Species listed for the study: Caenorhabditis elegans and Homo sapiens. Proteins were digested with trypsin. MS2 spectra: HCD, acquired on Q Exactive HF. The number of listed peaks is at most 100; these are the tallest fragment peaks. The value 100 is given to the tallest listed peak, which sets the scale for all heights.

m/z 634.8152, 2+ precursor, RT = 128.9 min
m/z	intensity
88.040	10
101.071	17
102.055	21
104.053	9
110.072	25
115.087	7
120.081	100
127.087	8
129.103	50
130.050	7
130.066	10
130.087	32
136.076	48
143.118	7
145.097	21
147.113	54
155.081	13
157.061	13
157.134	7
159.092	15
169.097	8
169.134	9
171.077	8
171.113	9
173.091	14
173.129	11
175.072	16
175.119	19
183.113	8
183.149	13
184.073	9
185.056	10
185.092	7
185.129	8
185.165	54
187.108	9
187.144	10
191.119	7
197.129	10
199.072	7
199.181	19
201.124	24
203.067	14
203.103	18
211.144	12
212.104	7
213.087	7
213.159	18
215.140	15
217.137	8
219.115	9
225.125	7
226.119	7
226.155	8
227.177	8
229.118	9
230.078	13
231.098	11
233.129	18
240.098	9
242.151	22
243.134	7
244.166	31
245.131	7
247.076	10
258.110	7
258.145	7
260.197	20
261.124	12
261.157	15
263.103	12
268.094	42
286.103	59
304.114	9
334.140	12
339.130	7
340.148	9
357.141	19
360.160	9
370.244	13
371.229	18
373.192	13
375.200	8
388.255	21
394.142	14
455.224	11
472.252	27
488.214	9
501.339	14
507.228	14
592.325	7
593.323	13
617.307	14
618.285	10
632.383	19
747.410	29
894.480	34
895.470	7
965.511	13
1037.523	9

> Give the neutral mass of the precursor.
1267.616 Da, calculated as (m/z − 1.00728) × 2.

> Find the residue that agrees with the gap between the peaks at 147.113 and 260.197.
Gap: 113.084 | Match: leucine or isoleucine (L/I) | Residue mass: 113.084

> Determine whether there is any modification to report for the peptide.
Nope.

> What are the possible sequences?
DSTAFDMIQIK (high)

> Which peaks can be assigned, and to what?
147.113  y1
260.197  y2
388.255  y3
501.339  y4
632.383  y5
747.410  y6
894.480  y7
965.511  y8
203.067  b2
304.114  b3
129.103  y1-H2O
130.087  y1-NH3
370.244  y3-H2O
371.229  y3-NH3
185.056  b2-H2O
286.103  b3-H2O
357.141  b4-H2O
88.040  a1
175.072  a2
334.140  AFD internal
360.160  DMI internal
373.192  MIQ internal
394.142  FDM internal
488.214  DMIQ internal
507.228  FDMI internal
101.071  imm(Q)
104.053  imm(M)
120.081  imm(F)

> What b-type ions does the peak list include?
b2 and b3.

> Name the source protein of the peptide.
Inosine-5'-monophosphate dehydrogenase (T22D1.3, Q9GZH3, Caenorhabditis elegans), residues 127 to 137; number of other genes with the same peptide: 1.

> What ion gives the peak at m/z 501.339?
The peak at m/z 501.339 belongs to y4, i.e. the last 4 residues (IQIK), charge 1+.